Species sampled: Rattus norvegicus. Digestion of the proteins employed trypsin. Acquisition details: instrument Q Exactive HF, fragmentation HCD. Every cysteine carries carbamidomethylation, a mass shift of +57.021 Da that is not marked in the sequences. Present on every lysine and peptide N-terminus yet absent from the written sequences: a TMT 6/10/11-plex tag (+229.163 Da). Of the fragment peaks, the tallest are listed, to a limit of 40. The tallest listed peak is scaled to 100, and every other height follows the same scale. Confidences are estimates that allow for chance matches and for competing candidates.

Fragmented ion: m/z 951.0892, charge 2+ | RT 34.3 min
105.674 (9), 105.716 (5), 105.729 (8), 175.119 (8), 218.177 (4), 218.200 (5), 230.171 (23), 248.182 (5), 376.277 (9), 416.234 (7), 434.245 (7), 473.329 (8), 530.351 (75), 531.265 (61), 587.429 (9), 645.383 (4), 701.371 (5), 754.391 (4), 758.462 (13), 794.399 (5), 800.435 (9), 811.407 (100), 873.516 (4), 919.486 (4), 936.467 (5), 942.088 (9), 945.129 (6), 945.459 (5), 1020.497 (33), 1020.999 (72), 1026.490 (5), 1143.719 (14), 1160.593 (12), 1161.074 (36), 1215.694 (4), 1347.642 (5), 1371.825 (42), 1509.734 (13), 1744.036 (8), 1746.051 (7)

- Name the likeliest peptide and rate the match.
  KVTQLDLDGPK [99%]

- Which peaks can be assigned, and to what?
  cleaved tag at 230.17, y1 at 376.28, y2 at 473.33, y3 at 530.35, b1 at 587.43, y4 at 645.38, y5 at 758.46, precursor-H2O(2+) at 942.09, b6 at 1143.72, b8 at 1371.83